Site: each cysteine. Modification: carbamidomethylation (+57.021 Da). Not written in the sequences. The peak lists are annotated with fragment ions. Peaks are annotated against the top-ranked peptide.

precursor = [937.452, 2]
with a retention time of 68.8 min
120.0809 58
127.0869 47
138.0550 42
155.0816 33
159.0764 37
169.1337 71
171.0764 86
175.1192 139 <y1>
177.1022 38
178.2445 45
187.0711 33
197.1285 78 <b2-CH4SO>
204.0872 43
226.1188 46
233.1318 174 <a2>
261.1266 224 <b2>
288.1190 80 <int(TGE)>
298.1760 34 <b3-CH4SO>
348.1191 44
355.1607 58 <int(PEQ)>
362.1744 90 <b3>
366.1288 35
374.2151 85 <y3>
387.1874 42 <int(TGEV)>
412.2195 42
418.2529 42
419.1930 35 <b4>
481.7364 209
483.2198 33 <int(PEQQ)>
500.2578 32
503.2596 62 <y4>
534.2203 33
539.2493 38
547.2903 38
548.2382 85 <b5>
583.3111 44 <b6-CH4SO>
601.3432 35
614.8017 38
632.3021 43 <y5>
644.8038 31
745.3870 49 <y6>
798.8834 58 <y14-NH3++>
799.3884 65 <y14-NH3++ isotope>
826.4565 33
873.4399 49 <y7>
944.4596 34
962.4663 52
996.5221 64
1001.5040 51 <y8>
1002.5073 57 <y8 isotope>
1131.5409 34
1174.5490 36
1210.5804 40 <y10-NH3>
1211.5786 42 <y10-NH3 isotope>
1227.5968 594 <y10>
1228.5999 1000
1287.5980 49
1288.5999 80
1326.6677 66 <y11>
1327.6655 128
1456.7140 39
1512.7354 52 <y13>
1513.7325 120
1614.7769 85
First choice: M(ox)LTGEVPEQQLEEAQR
P(correct): 0.99
PTMs: oxidation on M1
Calculated monoisotopic mass: 1872.8887 Da
Explained intensity: 45%
Protein's organism: Homo sapiens
Order taken from the database: M1-L2, P7-E8, A14-Q15

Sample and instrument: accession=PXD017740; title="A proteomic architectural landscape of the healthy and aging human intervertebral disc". The sample material stems from Homo sapiens. Conditions of this sample: material: intervertebral disc; extract: 4M guanidine hydrochloride extract, tryptic peptides; fraction: high pH reversed-phase fraction 2. Proteins were proteolysed with trypsin. Mass spectrometer: Orbitrap Fusion Lumos. Fragmentation method: HCD.